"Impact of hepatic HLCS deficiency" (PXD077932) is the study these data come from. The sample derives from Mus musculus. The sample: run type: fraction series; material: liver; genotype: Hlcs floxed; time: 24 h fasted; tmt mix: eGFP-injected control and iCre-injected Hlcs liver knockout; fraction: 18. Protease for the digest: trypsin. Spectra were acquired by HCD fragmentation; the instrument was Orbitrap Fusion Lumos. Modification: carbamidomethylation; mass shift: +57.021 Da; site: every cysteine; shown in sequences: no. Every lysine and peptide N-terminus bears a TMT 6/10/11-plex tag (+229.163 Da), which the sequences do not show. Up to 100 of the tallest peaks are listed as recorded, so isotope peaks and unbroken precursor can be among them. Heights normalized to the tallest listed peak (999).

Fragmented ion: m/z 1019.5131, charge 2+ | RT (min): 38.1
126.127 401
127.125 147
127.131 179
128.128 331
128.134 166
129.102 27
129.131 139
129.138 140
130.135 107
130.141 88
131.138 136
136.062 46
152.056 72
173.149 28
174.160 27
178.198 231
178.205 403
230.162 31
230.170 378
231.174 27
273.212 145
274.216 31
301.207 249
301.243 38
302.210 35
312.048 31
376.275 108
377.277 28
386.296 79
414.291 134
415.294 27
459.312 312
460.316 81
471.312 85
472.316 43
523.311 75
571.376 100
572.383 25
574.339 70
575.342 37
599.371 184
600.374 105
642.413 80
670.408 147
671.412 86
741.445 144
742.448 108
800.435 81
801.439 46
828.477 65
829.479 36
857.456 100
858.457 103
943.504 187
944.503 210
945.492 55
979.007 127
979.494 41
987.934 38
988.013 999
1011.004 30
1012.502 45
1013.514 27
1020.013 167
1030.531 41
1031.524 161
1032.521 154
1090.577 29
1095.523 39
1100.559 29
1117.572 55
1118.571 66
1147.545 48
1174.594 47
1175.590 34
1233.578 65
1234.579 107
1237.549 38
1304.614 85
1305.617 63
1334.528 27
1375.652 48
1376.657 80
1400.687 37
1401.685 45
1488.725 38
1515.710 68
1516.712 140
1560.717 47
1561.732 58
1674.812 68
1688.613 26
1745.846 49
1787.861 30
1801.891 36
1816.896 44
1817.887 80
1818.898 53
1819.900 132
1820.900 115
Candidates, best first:
  ALGQAASDSSGPEDM[Oxidation]K (confidence 0.99)
Mods: oxidation on M15
Molecular formula: C78[13C]8H142N20[15N]2O32S
Theoretical neutral mass: 2037.0090 Da
Share of listed intensity explained: 65%
Cleavages seen: 14 of 15
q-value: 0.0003
Organism: Mus musculus
Measured neutral mass: 2037.012 Da
Marked peaks: 376.275: y1+ | 523.311: y2+ | 1095.523: y8+ | 301.207: b1+ | 414.291: b2+ | 471.312: b3+ | 599.371: b4+ | 670.408: b5+ | 741.445: b6+ | 828.477: b7+ | 943.504: b8+ | 1030.531: b9+ | 1117.572: b10+ | 1174.594: b11+ | 1400.687: b13+ | 1515.710: b14+ | 459.312: y2-CH4SO+ | 574.339: y3-CH4SO+ | 800.435: y5-CH4SO+ | 857.456: y6-CH4SO+ | 1031.524: y8-CH4SO+ | 1233.578: y10-CH4SO+ | 1304.614: y11-CH4SO+ | 1375.652: y12-CH4SO+ | 273.212: a1+ | 386.296: a2+ | 571.376: a4+ | 642.413: a5+ | 1011.004: p-NH3++ | 230.170: cleaved tag | 126.127: tag reporter | 127.125: tag reporter | 127.131: tag reporter | 128.128: tag reporter | 128.134: tag reporter | 129.131: tag reporter | 129.138: tag reporter | 130.135: tag reporter | 130.141: tag reporter | 131.138: tag reporter | 231.174: cleaved tag M+1 | 274.216: a1+ M+1 | 302.210: b1+ M+1 | 377.277: y1+ M+1 | 415.294: b2+ M+1 | 460.316: y2-CH4SO+ M+1 | 472.316: b3+ M+1 | 572.383: a4+ M+1 | 575.342: y3-CH4SO+ M+1 | 600.374: b4+ M+1 | 671.412: b5+ M+1 | 742.448: b6+ M+1 | 801.439: y5-CH4SO+ M+1 | 829.479: b7+ M+1 | 858.457: y6-CH4SO+ M+1 | 944.503: b8+ M+1 | 1032.521: y8-CH4SO+ M+1 | 1118.571: b10+ M+1 | 1175.590: b11+ M+1 | 1305.617: y11-CH4SO+ M+1 | 1376.657: y12-CH4SO+ M+1 | 1401.685: b13+ M+1